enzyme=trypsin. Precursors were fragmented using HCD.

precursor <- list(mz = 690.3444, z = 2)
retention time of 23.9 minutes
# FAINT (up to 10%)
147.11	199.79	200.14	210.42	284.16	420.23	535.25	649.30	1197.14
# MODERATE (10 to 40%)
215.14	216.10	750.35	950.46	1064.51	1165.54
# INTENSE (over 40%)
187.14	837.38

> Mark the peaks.
147.11 y1; 420.23 y3; 535.25 y4; 649.30 y5; 750.35 y6; 837.38 y7; 950.46 y8; 1064.51 y9; 215.14 b2; 187.14 a2; 216.10 TN internal

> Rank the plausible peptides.
1. TITNISTNDC(cam)IK (very high)

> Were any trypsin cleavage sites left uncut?
There are none.

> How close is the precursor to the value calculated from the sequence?
Error -1.4 ppm vs. calculated m/z 690.3454.

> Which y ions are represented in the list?
y1, y3, y4, y5, y6, y7, y8 and y9.